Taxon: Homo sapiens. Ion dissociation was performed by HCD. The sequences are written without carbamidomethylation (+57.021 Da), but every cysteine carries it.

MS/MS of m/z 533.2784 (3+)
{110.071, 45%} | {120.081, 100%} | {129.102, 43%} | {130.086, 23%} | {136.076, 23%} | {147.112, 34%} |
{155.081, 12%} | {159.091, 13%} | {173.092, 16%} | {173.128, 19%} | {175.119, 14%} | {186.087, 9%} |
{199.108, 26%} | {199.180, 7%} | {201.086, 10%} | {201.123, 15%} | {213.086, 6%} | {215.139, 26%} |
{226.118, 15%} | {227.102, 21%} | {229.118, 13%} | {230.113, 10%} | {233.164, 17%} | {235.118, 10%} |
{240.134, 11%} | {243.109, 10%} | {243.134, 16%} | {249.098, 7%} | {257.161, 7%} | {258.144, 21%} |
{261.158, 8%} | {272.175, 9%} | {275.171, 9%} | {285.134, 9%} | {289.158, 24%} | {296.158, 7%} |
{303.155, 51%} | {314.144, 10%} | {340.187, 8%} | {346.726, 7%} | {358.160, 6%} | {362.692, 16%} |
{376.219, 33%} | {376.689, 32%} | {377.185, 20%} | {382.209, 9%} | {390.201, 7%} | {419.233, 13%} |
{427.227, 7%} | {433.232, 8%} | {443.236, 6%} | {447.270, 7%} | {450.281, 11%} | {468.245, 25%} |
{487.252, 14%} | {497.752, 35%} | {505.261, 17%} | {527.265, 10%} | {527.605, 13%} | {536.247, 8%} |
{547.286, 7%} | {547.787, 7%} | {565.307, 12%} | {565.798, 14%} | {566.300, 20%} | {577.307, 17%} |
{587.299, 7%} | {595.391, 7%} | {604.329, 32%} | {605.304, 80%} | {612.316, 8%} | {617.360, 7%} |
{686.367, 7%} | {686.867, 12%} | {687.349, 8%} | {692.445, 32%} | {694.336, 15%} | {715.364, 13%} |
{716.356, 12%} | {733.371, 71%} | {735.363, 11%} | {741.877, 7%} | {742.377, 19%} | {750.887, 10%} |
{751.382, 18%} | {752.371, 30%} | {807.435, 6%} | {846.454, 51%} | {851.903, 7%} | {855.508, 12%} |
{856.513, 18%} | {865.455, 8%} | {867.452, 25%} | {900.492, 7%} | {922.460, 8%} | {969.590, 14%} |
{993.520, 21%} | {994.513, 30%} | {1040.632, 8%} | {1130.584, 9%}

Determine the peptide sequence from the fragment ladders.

With m/z 533.2784 and charge 3+, the precursor has a neutral mass of 1596.813 Da.

y ions in order from the C-terminus, measured from water plus a proton (19.018):
y1 147.112: +128.094 = K
y2 275.171: +128.059 = Q
y3 376.219: +101.048 = T
y4 505.261: +129.042 = E
y5 604.329: +99.068 = V
y6 733.371: +129.042 = E
y7 846.454: +113.083 = L/I
y8 993.520: +147.066 = F
y9 1130.584: +137.064 = H
Between the last y ion and the whole peptide (MH+): 467.24 = an unassigned stretch

b series | from N-terminus | start H+ (1.007):
b2 227.102: +226.095 = perhaps E + P (order unknown)
b3 340.187: +113.085 = L/I
b4 468.245: +128.058 = Q
b5 605.304: +137.059 = H
b6 752.371: +147.067 = F
b7 865.455: +113.084 = L/I

Sequence with mass gaps: <gap 226.095>LQHFLEVETQK. Mass does not tell L from I, so L stands for either.

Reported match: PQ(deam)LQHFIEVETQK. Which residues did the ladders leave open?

226.095 = PQ(deam) (calculated 226.095)
Whole peptide: calculated 1596.815 Da, measured 1596.813.

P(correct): 98%
Marked peaks:
  110.071 imm(H)
  120.081 imm(F)
  129.102 y1-H2O
  130.086 y1-NH3
  147.112 y1
  199.108 a2
  201.123 int. EV-CO
  215.139 int. Q(deam)L-CO
  227.102 b2
  229.118 int. EV
  230.113 int. TQ
  233.164 int. FI-CO
  243.134 int. Q(deam)L
  257.161 y2-H2O
  258.144 y2-NH3
  261.158 int. FI
  275.171 y2
  285.134 int. HF
  303.155 b5(2+)
  340.187 b3
  358.160 int. EVE
  376.219 y3
  376.689 b6(2+)
  390.201 int. FIE
  433.232 b7(2+)
  468.245 b4
  487.252 y4-H2O
  497.752 b8(2+)
  505.261 y4
  527.605 precursor-NH3(3+)
  547.286 b9(2+)
  547.787 b9(2+)+i
  565.798 y9(2+)
  577.307 a5
  604.329 y5
  605.304 b5
  686.367 y11(2+)
  715.364 y6-H2O
  733.371 y6
  741.877 y12-H2O(2+)
  742.377 y12-NH3(2+)
  750.887 y12(2+)
  752.371 b6
  846.454 y7
  865.455 b7
  993.520 y8
  1130.584 y9